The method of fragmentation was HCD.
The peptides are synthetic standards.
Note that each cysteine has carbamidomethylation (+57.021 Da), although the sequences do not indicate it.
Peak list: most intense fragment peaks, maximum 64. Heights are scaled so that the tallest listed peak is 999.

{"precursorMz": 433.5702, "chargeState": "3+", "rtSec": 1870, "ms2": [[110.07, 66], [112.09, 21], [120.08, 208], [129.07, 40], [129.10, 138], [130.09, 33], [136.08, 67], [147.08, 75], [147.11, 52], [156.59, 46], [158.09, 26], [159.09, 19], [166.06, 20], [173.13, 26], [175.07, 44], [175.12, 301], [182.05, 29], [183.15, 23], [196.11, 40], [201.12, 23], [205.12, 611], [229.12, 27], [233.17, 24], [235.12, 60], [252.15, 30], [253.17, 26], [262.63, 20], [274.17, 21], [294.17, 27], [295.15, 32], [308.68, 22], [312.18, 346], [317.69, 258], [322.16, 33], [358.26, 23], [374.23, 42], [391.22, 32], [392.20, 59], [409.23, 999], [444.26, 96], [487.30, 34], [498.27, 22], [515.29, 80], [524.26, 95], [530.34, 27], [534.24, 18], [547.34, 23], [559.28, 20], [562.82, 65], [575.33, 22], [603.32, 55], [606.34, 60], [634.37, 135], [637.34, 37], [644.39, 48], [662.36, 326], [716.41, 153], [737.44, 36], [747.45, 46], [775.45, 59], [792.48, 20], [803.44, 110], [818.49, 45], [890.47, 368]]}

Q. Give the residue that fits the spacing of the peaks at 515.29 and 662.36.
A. The observed gap, 147.07, agrees with the residue mass of phenylalanine (F), 147.07.

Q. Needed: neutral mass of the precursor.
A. Neutral mass = 3 × (m/z − 1.00728) = 1297.689 Da.

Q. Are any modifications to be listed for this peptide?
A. No, none.

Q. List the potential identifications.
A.
1) SSLRAFLDPHR (near certain)

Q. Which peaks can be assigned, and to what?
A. 110.07 (imm H), 112.09 (imm R-NH3), 120.08 (imm F), 147.08 (a2), 156.59 (y2²⁺), 158.09 (y1-NH3), 173.13 (int(SL-CO)), 175.07 (b2), 175.12 (y1), 201.12 (int(SL)), 205.12 (y3²⁺), 229.12 (int(LD)), 235.12 (int(PH)), 262.63 (y4²⁺), 294.17 (y2-H2O), 295.15 (y2-NH3), 312.18 (y2), 391.22 (y3-H2O), 392.20 (y3-NH3), 409.23 (y3), 444.26 (b4), 487.30 (a5), 498.27 (b5-NH3), 515.29 (b5), 524.26 (y4), 562.82 (y9²⁺), 606.34 (y10²⁺), 634.37 (a6), 637.34 (y5), 662.36 (b6), 747.45 (a7), 775.45 (b7), 890.47 (b8)

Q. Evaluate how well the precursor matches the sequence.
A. Theoretical m/z 433.5703; mass error -0.3 ppm.